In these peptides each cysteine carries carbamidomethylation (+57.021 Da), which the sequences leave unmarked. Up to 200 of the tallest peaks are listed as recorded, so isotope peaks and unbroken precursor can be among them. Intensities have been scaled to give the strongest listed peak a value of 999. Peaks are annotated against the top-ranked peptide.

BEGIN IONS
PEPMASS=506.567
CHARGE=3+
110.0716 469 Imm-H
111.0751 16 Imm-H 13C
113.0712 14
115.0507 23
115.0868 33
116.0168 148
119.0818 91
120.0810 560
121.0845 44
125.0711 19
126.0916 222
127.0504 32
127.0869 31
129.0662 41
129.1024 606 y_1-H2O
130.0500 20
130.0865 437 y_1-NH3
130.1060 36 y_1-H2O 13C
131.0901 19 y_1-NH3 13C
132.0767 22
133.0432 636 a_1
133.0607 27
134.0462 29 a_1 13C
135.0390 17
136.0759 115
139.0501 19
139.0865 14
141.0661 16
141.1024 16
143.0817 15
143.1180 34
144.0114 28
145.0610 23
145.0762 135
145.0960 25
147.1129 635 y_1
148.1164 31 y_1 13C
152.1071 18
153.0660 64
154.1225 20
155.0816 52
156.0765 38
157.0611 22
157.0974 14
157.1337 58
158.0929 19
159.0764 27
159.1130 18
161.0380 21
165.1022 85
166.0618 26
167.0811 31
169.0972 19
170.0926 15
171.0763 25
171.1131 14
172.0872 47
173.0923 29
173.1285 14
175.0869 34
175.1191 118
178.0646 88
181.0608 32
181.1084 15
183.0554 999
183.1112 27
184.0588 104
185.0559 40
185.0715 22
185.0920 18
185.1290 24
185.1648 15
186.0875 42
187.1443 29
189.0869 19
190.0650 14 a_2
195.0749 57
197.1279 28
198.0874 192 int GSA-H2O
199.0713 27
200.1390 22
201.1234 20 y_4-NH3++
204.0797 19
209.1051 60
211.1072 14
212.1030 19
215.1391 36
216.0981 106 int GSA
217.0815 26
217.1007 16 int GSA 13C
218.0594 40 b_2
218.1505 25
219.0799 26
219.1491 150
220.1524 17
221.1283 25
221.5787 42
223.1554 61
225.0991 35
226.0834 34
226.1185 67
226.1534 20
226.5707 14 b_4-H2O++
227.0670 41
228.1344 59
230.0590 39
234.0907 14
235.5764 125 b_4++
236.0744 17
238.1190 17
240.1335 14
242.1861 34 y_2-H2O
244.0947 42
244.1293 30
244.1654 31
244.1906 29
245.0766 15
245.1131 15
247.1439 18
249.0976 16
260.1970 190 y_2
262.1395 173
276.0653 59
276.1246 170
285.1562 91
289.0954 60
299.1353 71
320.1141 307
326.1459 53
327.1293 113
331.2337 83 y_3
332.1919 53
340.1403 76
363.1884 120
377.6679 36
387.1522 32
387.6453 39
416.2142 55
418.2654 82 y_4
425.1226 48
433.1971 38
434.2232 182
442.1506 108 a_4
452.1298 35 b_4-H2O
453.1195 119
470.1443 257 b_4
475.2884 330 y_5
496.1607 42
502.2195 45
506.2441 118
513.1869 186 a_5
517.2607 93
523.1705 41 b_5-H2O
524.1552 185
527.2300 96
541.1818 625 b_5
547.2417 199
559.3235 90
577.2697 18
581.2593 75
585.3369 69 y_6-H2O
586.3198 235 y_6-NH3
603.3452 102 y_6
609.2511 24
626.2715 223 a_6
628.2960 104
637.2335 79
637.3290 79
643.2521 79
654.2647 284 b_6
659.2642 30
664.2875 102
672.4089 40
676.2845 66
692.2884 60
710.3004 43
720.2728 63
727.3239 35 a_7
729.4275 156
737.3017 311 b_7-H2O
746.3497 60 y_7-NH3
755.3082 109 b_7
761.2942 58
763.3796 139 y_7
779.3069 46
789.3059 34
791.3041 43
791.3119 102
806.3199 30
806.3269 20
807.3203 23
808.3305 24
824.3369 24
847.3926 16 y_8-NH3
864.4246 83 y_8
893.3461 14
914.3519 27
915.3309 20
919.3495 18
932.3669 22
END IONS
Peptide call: CGDHALTCQGSALK
Match confidence: 99%
Modifications: only the fixed ones
Chemical formula: C60H100N20O22S2
Monoisotopic mass: 1516.6762 Da
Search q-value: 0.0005
Order not fixed by the main ion series: C1-G2, D3-H4

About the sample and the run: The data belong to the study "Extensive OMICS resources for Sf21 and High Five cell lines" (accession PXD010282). Species listed for the study: Spodoptera frugiperda and Trichoplusia ni. Sample details: strain: Sf21; material: cells; extract: tryptic peptides, high pH reversed-phase prefractionated; method: MaxQuant Andromeda peak list, HCD FTMS. Cleavage enzyme: trypsin. Fragments with a clear isotope pattern were recalculated as singly charged ions.